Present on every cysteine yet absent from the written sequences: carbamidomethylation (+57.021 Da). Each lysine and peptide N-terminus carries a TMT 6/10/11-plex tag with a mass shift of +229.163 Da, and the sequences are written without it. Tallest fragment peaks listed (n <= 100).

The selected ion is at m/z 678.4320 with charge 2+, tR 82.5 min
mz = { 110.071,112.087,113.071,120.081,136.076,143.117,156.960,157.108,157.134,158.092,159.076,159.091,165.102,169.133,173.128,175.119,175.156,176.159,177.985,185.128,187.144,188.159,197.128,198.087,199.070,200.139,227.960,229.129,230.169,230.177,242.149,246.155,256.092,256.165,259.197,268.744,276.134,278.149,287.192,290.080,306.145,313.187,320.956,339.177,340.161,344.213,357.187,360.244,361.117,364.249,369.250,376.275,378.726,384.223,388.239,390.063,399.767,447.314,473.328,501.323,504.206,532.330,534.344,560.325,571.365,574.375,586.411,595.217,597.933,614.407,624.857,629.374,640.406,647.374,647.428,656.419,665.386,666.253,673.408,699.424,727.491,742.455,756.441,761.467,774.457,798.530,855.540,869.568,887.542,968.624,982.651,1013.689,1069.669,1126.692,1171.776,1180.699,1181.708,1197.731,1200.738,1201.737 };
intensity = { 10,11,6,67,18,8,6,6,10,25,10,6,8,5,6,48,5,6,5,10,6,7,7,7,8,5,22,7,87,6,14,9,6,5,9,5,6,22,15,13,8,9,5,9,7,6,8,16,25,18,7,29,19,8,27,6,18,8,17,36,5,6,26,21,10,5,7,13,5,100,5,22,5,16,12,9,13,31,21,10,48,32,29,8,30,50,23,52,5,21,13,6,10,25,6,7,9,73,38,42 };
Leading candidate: GTLLIAALQAR (almost certain)
Modifications: only the fixed ones
Elemental formula: C58[13C]4H111N16[15N]O16
Monoisotopic mass: 1354.8499 Da
Precursor error: -0.4 ppm
Explained intensity: 43%
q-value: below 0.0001
From protein: Dolichyl-diphosphooligosaccharide--protein glycosyltransferase 48 kDa subunit (Ost48, Q24319)
Residues: 223-233
Protein's organism: Drosophila melanogaster
Observed mass: 1354.849 Da
What each peak is: R-NH3 immonium (112.087) | y1-H2O (157.108) | y1-NH3 (158.092) | y1 (175.119) | y2-NH3 (229.129) | tag ion (230.169) | y2 (246.155) | int(IAA) (256.165) | a1 (259.197) | b1 (287.192) | int(ALQ) (313.187) | y3-NH3 (357.187) | a2 (360.244) | int(LIAA) (369.250) | int(AALQ) (384.223) | b2 (388.239) | a3 (473.328) | b3 (501.323) | a4 (586.411) | b4 (614.407) | y6 (629.374) | b5 (727.491) | y7 (742.455) | b6 (798.530) | y8 (855.540) | b7 (869.568) | y9 (968.624) | b8 (982.651) | y10 (1069.669)

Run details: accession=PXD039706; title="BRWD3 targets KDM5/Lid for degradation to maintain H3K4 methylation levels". The specimen is from Drosophila melanogaster. Sample details: material: embryos; time: 18-24 h after egg laying; extract: anti-HA immunoprecipitation; mixed conditions: BRWD3-HA IP and Oregon-R control IP, 3 replicates each. Proteolysis: trypsin. Spectra were acquired by HCD fragmentation; the instrument was Orbitrap Fusion.